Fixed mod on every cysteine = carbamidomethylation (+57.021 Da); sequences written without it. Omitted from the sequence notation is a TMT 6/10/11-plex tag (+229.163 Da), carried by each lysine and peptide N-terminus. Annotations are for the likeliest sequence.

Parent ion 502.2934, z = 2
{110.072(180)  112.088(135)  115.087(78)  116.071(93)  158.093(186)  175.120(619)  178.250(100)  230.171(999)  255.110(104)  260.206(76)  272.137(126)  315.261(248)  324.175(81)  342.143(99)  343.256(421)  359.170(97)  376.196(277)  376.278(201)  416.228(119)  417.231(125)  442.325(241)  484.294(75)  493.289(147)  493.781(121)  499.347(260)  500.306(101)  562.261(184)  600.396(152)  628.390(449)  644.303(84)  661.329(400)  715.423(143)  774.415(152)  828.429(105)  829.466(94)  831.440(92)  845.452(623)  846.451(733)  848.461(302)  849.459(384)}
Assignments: 112.09 is imm R-NH3; 158.09 is y1-NH3; 175.12 is y1; 230.17 is whole tag; 272.14 is y2-NH3; 315.26 is a1; 343.26 is b1; 359.17 is y3-NH3; 376.20 is y3; 442.33 is b2; 493.29 is precursor-H2O(2+); 493.78 is precursor-NH3(2+); 499.35 is b3; 562.26 is y5; 600.40 is a4; 628.39 is b4; 644.30 is y6-NH3; 661.33 is y6; 715.42 is b5; 829.47 is b6
Possible peptides:
* IVGESNR, 99%
Theoretical neutral mass: 1002.5661 Da; Precursor error: +6.1 ppm; Intensity explained: 58%; Backbone bonds with an ion: 6 of 6; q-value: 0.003; Protein: Large ribosomal subunit assembly factor BipA (bipA, B8FWE0); Location: 523-529; Neutral mass: 1002.572 Da; Specificity: one end was not made by the enzyme; Order taken from the database: none

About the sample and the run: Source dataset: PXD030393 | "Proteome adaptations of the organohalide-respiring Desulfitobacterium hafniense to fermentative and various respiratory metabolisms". The sample comes from Desulfitobacterium hafniense DCB-2. Sample details: strain: DCB-2; material: cells; extract: OFF-Gel peptide fraction; fraction: 07. Protease for the digest: trypsin. Acquisition: HCD on Orbitrap Fusion Lumos.